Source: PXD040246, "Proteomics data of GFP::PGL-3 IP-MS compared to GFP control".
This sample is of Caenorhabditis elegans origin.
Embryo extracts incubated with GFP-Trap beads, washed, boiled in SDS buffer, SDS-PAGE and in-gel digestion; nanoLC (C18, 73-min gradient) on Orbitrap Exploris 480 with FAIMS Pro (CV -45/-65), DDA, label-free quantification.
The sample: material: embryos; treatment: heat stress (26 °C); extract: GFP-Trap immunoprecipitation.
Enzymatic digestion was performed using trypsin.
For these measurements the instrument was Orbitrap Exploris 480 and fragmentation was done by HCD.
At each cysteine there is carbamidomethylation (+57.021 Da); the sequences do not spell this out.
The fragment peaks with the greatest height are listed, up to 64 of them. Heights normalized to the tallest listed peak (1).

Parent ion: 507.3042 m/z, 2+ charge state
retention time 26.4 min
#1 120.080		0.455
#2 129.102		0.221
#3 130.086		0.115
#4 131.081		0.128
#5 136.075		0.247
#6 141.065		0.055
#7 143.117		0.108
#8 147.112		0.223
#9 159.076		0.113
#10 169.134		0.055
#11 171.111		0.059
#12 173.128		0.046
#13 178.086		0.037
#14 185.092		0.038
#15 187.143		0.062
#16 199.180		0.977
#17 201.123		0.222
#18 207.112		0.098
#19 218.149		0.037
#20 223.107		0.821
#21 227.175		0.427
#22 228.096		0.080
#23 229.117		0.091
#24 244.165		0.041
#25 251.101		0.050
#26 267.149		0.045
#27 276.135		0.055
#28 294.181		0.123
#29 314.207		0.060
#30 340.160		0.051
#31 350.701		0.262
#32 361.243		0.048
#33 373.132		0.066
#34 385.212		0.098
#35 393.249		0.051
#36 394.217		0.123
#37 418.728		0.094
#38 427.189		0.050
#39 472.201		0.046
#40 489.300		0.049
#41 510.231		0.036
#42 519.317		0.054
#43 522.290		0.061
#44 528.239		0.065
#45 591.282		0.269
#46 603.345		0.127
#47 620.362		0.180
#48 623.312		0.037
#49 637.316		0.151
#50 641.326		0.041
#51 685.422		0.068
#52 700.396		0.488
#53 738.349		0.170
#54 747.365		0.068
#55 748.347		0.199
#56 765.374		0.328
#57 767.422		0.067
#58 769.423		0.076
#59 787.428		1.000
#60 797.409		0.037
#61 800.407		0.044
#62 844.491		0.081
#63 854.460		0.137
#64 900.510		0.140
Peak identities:
m/z 147.112: y1 +K
m/z 361.243: y3 +TL
m/z 489.300: y4 +Q
m/z 603.345: y5 +N
m/z 700.396: y6 +P
m/z 350.701: y6^2
m/z 787.428: y7 +S
m/z 394.217: y7^2
m/z 900.510: y8 +L
m/z 227.175: b2 +LL
m/z 314.207: b3 +S
m/z 129.102: y1-H2O
m/z 130.086: y1-NH3
m/z 769.423: y7-H2O
m/z 385.212: y7-H2O^2
m/z 393.249: b4-H2O
m/z 199.180: a2
m/z 173.128: internal-LS-CO
m/z 185.092: internal-SP
m/z 201.123: internal-LS
m/z 340.160: internal-PNQ
m/z 427.189: internal-SPNQ
Proposed sequence: LLSPNQTLK
Reliability: 99%
Modifications: none | Formula: C45H80N12O14 | Calculated monoisotopic mass: 1012.5917 Da | Matched intensity: 49% | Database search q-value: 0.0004 | From protein: Piwi domain-containing protein (vsra-1, A0ACB0XJX6) | Position in protein: 449-457 | Precursor neutral mass: 1012.594 Da